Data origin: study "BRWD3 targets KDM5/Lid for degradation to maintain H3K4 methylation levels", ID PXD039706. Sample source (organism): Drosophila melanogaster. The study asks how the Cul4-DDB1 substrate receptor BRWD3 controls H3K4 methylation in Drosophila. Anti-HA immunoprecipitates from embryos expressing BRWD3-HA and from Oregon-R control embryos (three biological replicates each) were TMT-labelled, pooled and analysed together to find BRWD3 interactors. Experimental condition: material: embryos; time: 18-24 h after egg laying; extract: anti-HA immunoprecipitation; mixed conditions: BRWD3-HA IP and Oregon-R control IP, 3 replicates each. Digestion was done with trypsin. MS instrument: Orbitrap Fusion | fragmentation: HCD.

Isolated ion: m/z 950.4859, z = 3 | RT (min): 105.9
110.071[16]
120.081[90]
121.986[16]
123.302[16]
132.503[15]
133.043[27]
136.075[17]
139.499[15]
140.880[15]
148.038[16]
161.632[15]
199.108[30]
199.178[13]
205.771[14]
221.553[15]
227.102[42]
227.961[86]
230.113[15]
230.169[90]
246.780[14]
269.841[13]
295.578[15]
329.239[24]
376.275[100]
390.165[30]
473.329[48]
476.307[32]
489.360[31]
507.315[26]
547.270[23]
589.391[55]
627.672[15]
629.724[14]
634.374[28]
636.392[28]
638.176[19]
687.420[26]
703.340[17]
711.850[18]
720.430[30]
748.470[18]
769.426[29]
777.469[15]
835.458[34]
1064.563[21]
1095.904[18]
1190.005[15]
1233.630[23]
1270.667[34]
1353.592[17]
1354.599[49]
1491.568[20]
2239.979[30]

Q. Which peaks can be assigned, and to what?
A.
376.275	y1
120.081	imm(F)
230.169	intact tag
589.391	b3
835.458	b5
1270.667	y8
476.307	b2
720.430	b4
390.165	internal-PEY
133.043	imm(C(cam))
507.315	y2
329.239	b1
1353.592	b9
136.075	imm(Y)

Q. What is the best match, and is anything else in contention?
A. [TMT6plex]-VFIMDNC[Carbamidomethyl]EDLIPEYLNFMK[TMT6plex] (99%)